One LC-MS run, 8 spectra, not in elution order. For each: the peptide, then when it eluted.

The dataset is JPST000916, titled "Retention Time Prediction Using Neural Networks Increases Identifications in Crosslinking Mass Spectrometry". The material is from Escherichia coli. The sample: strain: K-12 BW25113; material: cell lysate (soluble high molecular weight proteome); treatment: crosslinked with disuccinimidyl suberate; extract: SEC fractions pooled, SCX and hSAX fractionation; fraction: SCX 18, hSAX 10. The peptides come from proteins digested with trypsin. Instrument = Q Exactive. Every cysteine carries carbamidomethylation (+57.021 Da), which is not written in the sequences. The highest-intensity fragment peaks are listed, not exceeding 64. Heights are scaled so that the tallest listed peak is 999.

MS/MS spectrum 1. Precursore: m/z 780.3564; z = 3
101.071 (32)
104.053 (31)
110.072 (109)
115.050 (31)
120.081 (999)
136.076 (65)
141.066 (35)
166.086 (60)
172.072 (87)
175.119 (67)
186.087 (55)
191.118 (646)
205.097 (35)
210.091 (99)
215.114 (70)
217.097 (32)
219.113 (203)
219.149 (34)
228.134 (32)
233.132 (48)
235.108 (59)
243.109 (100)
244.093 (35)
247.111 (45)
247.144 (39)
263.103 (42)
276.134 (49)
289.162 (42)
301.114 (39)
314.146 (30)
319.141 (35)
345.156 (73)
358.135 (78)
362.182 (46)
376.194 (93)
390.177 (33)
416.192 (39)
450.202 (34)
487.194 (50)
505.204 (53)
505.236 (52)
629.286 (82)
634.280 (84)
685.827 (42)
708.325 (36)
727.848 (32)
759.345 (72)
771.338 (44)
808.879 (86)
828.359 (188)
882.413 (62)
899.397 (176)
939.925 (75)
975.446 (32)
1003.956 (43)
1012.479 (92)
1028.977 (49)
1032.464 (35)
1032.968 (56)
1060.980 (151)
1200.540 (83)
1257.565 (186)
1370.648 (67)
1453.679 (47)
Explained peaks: 175.119: y1, 289.162: y3, 376.194: y4, 505.236: y5, 634.280: y6, 771.338: y7, 828.359: y8, 899.397: y9, 450.202: y9++, 1012.479: y10, 1200.540: y12, 1257.565: y13, 629.286: y13++, 1370.648: y14, 685.827: y14++, 759.345: y15++, 808.879: y16++, 882.413: y17++, 939.925: y18++, 975.446: y19++, 1003.956: y20++, 1032.464: y21++, 1060.980: y22++, 219.113: b2, 276.134: b3, 390.177: b5, 215.114: y2-NH3, 1453.679: y15-CH4SO, 1028.977: y22-CH4SO++, 191.118: a2, 362.182: a5, 115.050: GG internal, 172.072: GGG internal, 186.087: GGA internal, 205.097: FG internal, 219.149: FV-CO internal, 228.134: LGG internal, 235.108: DF-CO internal, 243.109: GGGA internal, 244.093: GAD internal, 247.111: VM[Oxidation] internal, 247.144: FV internal, 263.103: DF internal, 301.114: GGAD internal, 319.141: FGGG internal, 104.053: imm. M, 110.072: imm. H, 120.081: imm. F, 1032.968: y21++ M+1
ID: AFGGGADFVM[Oxidation]LGGMLAGHEESGGR
Confidence in the match: very high, 99%
Eluted at 57.2 min

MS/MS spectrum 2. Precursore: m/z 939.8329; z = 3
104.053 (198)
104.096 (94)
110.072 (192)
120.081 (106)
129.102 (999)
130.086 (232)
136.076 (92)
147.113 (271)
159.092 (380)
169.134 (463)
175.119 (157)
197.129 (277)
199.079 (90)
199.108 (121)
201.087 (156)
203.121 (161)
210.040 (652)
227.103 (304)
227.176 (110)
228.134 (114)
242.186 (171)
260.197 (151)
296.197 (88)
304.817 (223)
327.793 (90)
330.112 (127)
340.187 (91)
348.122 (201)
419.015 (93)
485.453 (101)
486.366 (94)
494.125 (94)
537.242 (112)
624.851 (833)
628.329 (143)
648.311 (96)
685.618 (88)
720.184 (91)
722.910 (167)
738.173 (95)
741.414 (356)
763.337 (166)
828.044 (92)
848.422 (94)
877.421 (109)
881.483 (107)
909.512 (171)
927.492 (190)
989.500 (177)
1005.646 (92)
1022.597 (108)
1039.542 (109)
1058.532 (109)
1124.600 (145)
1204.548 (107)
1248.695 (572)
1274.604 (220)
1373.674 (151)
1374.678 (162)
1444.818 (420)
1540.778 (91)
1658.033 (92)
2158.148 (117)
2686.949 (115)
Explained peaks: 147.113: y1, 260.197: y2, 486.366: y4, 909.512: y8, 1022.597: y9, 1248.695: y11, 624.851: y11++, 1444.818: y13, 722.910: y13++, 242.186: b2, 628.329: b6, 741.414: b7, 927.492: b8, 1058.532: b9, 1274.604: b11, 1373.674: b12, 129.102: y1-H2O, 130.086: y1-NH3, 296.197: b3-NH3, 169.134: VP-CO internal, 197.129: VP internal, 199.108: PE-CO internal, 201.087: AE internal, 227.103: PE internal, 227.176: LL internal, 330.112: MTD-H2O internal, 340.187: PEL internal, 348.122: MTD internal, 648.311: PELGHN internal, 104.053: imm. M, 110.072: imm. H, 159.092: imm. W, 1374.678: b12 M+1
ID: LKAEEGIWMTDVPVPELGHNDLLIK
Confidence in the match: very high, 99%
Eluted at 61.7 min

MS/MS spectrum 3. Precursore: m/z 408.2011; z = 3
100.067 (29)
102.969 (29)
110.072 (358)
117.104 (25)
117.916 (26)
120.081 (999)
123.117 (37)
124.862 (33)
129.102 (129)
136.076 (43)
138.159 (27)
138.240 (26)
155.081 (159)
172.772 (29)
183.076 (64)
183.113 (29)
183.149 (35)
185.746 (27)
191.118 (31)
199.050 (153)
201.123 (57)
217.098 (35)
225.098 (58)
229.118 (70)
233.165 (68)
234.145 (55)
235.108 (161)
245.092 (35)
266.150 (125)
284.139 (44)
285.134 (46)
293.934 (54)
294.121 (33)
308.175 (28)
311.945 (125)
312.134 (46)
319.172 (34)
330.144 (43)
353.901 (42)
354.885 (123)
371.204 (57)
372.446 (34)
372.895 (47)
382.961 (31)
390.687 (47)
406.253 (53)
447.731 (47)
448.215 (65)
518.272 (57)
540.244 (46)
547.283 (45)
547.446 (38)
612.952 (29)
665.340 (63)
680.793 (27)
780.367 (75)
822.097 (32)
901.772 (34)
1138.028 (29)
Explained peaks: 234.145: y2, 371.204: y3, 518.272: y4, 665.340: y5, 780.367: y6, 390.687: y6++, 183.076: b2, 330.144: b3, 129.102: y1-H2O, 312.134: b3-H2O, 540.244: b5-H2O, 155.081: a2, 201.123: LD-CO internal, 225.098: HS internal, 229.118: LD internal, 285.134: FH internal, 110.072: imm. H, 120.081: imm. F
ID: [Gln->pyro-Glu]-QAFLDFFHSK
Confidence in the match: very high, 99%
Eluted at 55.5 min

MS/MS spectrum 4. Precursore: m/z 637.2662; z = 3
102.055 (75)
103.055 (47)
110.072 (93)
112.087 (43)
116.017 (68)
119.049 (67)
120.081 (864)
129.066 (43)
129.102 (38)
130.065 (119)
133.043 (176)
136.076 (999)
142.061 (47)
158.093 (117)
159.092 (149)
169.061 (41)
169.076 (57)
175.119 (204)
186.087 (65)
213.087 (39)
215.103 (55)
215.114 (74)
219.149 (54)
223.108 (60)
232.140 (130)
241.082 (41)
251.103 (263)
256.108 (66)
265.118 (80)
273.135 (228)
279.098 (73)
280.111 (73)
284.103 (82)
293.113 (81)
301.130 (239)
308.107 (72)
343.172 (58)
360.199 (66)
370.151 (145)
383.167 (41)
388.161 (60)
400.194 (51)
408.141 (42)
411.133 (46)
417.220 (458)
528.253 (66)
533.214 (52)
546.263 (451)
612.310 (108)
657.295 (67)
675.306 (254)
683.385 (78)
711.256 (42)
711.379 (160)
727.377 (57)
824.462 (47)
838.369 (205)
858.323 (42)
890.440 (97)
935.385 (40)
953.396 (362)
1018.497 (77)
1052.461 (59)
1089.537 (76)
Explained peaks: 175.119: y1, 232.140: y2, 360.199: y3, 417.220: y4, 546.263: y5, 675.306: y6, 838.369: y7, 953.396: y8, 1052.461: y9, 301.130: b2, 388.161: b3, 711.256: b5, 858.323: b6, 158.093: y1-NH3, 215.114: y2-NH3, 343.172: y3-NH3, 400.194: y4-NH3, 528.253: y5-H2O, 265.118: y5-NH3++, 657.295: y6-H2O, 935.385: y8-H2O, 284.103: b2-NH3, 370.151: b3-H2O, 533.214: b4-H2O, 273.135: a2, 186.087: GQ internal, 215.103: VD internal, 223.108: SY-CO internal, 251.103: SY internal, 279.098: DY internal, 280.111: CF-CO internal, 293.113: YE internal, 308.107: CF internal, 408.141: DYE internal, 411.133: SYC internal, 102.055: imm. E, 112.087: imm. R-NH3, 120.081: imm. F, 133.043: imm. C(cam), 136.076: imm. Y, 159.092: imm. W
ID: NWSYCFVDYEEGQGR
Confidence in the match: very high, 99%
Eluted at 53.4 min

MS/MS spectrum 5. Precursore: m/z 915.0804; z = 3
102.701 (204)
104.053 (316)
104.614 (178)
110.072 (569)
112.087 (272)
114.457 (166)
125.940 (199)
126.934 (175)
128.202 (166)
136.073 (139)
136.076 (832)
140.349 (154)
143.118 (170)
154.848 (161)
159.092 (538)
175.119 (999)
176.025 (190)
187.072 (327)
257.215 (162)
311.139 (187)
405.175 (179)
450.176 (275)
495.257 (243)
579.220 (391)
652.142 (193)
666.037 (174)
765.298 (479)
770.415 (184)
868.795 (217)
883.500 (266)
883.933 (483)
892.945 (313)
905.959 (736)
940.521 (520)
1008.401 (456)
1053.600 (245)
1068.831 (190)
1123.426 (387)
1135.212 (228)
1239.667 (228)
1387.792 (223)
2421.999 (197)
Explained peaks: 175.119: y1, 450.176: y3, 579.220: y4, 765.298: y5, 1008.401: y7, 1123.426: y8, 770.415: b7, 883.500: b8, 940.521: b9, 1053.600: b10, 1239.667: b12, 187.072: EG internal, 104.053: imm. M, 112.087: imm. R-NH3, 136.076: imm. Y, 159.092: imm. W
ID: RVLQEGSLGLGESYMDGWWECDR
Confidence in the match: very high, 99%
Eluted at 61.2 min

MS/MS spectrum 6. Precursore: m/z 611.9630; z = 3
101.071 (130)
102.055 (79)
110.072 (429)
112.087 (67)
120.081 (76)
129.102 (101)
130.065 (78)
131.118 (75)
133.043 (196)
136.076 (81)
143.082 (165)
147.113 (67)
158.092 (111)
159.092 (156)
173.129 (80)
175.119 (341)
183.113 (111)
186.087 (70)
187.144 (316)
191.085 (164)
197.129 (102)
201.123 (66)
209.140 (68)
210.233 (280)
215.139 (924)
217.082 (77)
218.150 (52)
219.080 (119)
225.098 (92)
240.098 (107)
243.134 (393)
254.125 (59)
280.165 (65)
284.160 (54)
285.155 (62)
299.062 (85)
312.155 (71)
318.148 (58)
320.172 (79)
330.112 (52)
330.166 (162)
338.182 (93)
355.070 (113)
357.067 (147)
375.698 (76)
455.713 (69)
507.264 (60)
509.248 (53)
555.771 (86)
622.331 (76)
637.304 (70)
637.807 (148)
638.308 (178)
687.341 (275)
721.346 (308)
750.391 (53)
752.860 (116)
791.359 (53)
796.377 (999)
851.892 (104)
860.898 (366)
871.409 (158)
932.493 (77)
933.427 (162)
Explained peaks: 175.119: y1, 721.346: y5, 933.427: y7, 637.807: y10++, 687.341: y11++, 752.860: y12++, 796.377: y13++, 860.898: y14++, 243.134: b2, 330.166: b3, 158.092: y1-NH3, 851.892: y14-H2O++, 312.155: b3-H2O, 215.139: a2, 173.129: IS-CO internal, 183.113: IS-H2O internal, 186.087: AN internal, 191.085: SM-CO internal, 201.123: IS internal, 217.082: ES internal, 219.080: SM internal, 285.155: VAN internal, 318.148: SMV internal, 102.055: imm. E, 112.087: imm. R-NH3, 133.043: imm. C(cam), 159.092: imm. W, 638.308: y10++ M+1
ID: IESMVANRPDWCISR
Confidence in the match: very high, 99%
Eluted at 38.0 min

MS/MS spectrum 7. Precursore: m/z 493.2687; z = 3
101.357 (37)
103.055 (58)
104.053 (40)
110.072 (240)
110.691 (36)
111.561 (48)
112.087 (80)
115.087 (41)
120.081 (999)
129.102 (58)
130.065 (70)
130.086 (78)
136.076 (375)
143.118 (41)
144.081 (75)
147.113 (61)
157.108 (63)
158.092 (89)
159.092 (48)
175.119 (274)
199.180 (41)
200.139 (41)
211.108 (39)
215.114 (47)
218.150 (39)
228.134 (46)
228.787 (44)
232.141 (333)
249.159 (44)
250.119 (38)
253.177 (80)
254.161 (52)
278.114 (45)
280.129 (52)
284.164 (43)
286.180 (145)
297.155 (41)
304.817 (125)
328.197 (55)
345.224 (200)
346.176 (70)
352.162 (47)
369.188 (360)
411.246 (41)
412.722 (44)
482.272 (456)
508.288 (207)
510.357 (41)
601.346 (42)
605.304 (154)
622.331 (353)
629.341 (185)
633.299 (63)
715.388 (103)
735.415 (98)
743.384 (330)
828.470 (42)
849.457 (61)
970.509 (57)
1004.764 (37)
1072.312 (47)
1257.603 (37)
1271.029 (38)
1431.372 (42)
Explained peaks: 175.119: y1, 232.141: y2, 345.224: y3, 508.288: y4, 622.331: y5, 735.415: y6, 849.457: y7, 254.161: b2, 369.188: b3, 482.272: b4, 629.341: b5, 743.384: b6, 970.509: b8, 157.108: y1-H2O, 158.092: y1-NH3, 215.114: y2-NH3, 328.197: y3-NH3, 605.304: y5-NH3, 352.162: b3-NH3, 601.346: a5, 715.388: a6, 200.139: NL-CO internal, 228.134: NL internal, 250.119: NY-CO internal, 278.114: NY internal, 112.087: imm. R-NH3, 120.081: imm. F, 136.076: imm. Y
ID: RPDLFNLNYLGR
Confidence in the match: very high, 99%
Eluted at 49.9 min

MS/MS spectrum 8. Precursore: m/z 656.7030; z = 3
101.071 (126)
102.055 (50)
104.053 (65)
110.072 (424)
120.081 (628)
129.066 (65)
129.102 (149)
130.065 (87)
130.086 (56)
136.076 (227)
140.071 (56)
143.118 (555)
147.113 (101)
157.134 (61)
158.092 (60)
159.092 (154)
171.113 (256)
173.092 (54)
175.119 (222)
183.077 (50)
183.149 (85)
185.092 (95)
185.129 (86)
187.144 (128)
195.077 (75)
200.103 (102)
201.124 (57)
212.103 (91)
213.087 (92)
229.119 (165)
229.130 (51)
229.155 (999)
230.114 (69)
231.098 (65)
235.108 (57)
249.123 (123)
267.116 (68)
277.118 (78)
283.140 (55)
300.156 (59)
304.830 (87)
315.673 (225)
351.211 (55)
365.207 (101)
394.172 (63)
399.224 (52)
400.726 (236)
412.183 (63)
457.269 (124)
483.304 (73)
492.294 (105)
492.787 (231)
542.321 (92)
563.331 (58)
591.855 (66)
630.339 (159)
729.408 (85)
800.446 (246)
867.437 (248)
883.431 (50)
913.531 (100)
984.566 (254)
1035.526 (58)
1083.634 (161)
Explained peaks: 229.155: y2, 483.304: b4, 630.339: b5, 315.673: b5++, 729.408: b6, 365.207: b6++, 800.446: b7, 400.726: b7++, 913.531: b8, 457.269: b8++, 984.566: b9, 492.787: b9++, 1083.634: b10, 542.321: b10++, 591.855: b11++, 300.156: VEA internal, 399.224: AVVE internal, 101.071: imm. Q, 102.055: imm. E, 104.053: imm. M
ID: RIVNM[Oxidation]VALAVVEAQTQPL
Confidence in the match: very high, 99%
Eluted at 58.2 min